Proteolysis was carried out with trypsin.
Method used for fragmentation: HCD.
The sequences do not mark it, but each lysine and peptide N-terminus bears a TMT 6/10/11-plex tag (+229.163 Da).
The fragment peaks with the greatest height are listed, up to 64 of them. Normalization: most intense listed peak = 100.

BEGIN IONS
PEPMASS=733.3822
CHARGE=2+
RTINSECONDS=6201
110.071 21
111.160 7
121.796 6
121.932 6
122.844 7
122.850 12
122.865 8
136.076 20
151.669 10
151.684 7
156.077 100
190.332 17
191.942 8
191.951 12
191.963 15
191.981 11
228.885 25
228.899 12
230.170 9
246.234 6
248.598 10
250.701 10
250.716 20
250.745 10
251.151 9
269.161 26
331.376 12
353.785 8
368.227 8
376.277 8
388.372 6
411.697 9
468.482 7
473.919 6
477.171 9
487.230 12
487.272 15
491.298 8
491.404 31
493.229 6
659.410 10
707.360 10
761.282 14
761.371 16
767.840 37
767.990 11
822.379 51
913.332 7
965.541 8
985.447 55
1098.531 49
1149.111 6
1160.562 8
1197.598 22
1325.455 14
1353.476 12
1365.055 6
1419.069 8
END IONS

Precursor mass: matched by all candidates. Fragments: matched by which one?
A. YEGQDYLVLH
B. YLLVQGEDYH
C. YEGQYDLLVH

A: YEGQDYLVLH.

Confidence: almost certain, 99%
Annotated peaks: y1 156.077 | y2 269.161 | y3 368.227 | b4 707.360 | b5 822.379 | b6 985.447 | b7 1098.531 | b8 1197.598 | y2-H2O 251.151 | imm. H 110.071 | imm. Y 136.076 | tag ion 230.170